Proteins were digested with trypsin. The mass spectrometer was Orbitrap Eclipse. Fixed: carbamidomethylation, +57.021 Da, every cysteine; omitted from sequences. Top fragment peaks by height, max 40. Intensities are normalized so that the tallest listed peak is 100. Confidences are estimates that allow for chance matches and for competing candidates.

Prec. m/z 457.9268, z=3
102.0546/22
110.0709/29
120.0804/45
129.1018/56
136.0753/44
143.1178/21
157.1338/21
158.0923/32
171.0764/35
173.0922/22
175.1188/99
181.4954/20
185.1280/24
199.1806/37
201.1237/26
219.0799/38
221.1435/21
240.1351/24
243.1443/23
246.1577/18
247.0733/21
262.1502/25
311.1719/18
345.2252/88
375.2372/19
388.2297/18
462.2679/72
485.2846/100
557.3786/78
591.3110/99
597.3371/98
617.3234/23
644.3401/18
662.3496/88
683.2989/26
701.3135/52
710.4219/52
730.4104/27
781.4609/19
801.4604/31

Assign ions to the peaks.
{"y1 +R": 175.1188, "y2 +S": 262.1502, "y3 +L": 375.2372, "y4 +S": 462.2679, "y5 +E": 591.3110, "y6 +A": 662.3496, "b7": 597.3371, "b8 +L": 710.4219, "b9 +A": 781.4609, "y1-17": 158.0923, "y6-18": 644.3401, "immonium E": 102.0546}

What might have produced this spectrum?
KGVSPAGLAESLSR [99%]

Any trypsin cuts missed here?
1 missed, following K1.

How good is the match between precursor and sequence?
m/z (calc) = 457.9245; error = +4.9 ppm.

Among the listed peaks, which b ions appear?
b7, b8 and b9.

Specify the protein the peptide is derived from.
protein-serine/threonine phosphatase (TGME49_232340, S8F5Y7), residues 121 to 134.